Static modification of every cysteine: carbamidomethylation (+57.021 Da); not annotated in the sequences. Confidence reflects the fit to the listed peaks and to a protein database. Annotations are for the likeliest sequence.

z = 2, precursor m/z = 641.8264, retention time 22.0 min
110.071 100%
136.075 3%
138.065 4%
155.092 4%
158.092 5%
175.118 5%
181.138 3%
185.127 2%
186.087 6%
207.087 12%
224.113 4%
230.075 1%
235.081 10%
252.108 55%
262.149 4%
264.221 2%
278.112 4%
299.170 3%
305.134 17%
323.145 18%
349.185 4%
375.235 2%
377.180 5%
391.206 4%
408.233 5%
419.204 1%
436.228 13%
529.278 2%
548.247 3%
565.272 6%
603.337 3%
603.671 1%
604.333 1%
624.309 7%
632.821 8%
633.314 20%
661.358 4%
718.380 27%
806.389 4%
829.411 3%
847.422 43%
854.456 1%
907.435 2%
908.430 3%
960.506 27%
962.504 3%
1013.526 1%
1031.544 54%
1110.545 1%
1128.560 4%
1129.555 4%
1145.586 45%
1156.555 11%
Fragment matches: 175.12 = y(1) +R | 262.15 = y(2) +S | 375.24 = y(3) +L | 604.33 = y(5) +TQ | 661.36 = y(6) +G | 718.38 = y(7) +G | 847.42 = y(8) +E | 960.51 = y(9) +I | 1031.54 = y(10) +A | 1145.59 = y(11) +N | 252.11 = b(2) +HN | 323.15 = b(3) +A | 436.23 = b(4) +I | 565.27 = b(5) +E | 158.09 = y(1)-NH3 | 829.41 = y(8)-H2O | 1013.53 = y(10)-H2O | 1128.56 = y(11)-NH3 | 235.08 = b(2)-NH3 | 305.13 = b(3)-H2O | 419.20 = b(4)-NH3 | 548.25 = b(5)-NH3 | 224.11 = a(2) | 408.23 = a(4) | 632.82 = precursor-H2O^2 | 633.31 = precursor-NH3^2 | 185.13 = int(AI) | 186.09 = int(NA) | 299.17 = int(NAI) | 110.07 = immonium H | 1129.56 = y(11)-NH3 13C
Suggested sequence: HNAIEGGTQLSR
How sure: very high
Mods: none
Molecular formula: C52H87N19O19
Monoisotopic mass: 1281.6426 Da
Precursor mass error: -3.4 ppm
Explained intensity: 86%
Source protein: H/ACA ribonucleoprotein complex subunit DKC1 (DKC1, O60832)
Measured neutral mass: 1281.638 Da

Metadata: Sample from Homo sapiens. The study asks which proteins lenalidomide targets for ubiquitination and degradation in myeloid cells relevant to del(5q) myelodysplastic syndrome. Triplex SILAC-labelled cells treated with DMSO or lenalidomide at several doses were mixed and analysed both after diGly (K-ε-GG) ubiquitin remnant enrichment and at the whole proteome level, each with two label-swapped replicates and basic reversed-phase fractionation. The sample: extract: whole proteome; method: triplex SILAC (light/medium/heavy), basic reversed-phase fractionation, Q Exactive; silac mix: light lenalidomide 1 uM, medium lenalidomide 10 uM, heavy DMSO; fraction: 13. Fragmentation used: HCD.